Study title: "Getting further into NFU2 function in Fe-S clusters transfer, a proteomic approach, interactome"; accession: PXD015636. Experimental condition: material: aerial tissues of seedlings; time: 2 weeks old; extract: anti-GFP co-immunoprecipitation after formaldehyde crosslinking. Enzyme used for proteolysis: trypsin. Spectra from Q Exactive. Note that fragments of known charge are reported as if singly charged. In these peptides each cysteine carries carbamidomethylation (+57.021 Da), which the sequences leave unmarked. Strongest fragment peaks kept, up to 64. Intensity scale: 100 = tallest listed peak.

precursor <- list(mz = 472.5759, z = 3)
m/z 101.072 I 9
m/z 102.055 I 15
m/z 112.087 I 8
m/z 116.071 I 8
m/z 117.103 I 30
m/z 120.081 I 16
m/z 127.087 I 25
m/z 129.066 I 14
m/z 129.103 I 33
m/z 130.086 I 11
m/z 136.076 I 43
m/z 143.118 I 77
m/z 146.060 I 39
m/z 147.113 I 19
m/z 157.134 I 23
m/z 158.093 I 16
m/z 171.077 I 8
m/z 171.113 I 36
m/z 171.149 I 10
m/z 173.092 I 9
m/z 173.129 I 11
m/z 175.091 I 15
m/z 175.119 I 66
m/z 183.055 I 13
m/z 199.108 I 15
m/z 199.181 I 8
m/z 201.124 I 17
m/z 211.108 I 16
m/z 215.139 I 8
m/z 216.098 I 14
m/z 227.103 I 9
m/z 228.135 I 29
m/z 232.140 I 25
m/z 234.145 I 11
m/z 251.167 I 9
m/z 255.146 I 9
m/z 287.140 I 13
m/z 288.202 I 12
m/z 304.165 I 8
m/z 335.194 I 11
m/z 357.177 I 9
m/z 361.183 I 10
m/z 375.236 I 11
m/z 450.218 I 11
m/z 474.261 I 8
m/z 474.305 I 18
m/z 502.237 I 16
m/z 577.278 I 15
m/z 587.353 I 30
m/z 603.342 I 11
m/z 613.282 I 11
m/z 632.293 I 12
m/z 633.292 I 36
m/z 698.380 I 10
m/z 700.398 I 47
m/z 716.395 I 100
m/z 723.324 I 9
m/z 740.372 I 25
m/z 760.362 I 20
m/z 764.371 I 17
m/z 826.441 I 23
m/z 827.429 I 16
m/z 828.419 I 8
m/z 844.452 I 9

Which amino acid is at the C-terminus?
R = arginine.

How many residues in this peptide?
Number of residues: 13.

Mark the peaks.
175.12 = y1; 288.20 = y2; 375.24 = y3; 474.31 = y4; 603.34 = y5; 700.40 = y6; 216.10 = b2; 158.09 = y1-NH3; 102.06 = immonium E; 112.09 = immonium R-NH3

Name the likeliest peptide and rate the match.
TNPTTSNPEVSIR
Conf.: 0.99
Other contenders: none close